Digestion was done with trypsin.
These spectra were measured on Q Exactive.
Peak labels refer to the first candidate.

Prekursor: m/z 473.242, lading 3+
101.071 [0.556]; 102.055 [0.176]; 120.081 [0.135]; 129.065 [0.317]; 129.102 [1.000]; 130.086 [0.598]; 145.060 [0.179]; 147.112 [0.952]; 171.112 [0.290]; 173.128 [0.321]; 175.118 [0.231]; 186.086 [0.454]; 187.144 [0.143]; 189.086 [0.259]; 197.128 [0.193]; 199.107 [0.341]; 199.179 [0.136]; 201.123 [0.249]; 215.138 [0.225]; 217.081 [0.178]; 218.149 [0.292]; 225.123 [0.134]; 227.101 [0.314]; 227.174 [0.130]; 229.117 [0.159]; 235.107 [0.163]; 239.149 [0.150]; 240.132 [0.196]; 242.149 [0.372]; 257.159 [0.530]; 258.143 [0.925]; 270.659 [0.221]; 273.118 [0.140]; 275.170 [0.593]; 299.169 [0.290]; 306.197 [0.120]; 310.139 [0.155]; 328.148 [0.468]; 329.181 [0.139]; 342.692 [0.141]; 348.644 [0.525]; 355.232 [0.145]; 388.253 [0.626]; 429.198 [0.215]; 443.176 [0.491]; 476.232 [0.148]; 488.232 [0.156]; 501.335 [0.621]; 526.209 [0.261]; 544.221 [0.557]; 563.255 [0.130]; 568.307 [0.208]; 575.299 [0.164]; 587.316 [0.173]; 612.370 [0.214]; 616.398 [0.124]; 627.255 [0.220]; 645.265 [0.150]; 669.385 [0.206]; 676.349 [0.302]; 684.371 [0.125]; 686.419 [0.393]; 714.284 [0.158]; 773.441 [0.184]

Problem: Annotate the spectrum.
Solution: y1 (147.11), y2 (275.17), y3 (388.25), y4 (501.34), y6 (686.42), y7 (773.44), b2 (199.11), b3 (328.15), b4 (429.20), b5 (544.22), b6 (645.27), y1-H2O (129.10), y1-NH3 (130.09), y2-H2O (257.16), y2-NH3 (258.14), y5-NH3 (612.37), y6-NH3 (669.39), b3-H2O (310.14), b5-H2O (526.21), b6-H2O (627.26), b7-H2O (714.28), a2 (171.11), SG internal (145.06), GQ internal (186.09), TS internal (189.09), LI-CO internal (199.18), TD internal (217.08), PE internal (227.10), LI internal (227.17), QL internal (242.15), SGQ internal (273.12), GQL internal (299.17), QLI internal (355.23), PETD internal (443.18), immonium Q (101.07), immonium E (102.06)

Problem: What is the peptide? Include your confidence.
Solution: TPETDTSGQLIQK (95%); or PTETDTSGQLIQK (5%)
The order of two neighbouring residues is in doubt.

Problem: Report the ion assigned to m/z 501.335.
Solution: mz=501.335; ion=y4; description=the last 4 residues (LIQK), charge 1+

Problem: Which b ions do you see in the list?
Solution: b2, b3, b4, b5 and b6.

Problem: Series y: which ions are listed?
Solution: y1, y2, y3, y4, y6 and y7.

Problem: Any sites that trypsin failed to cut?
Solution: No missed sites.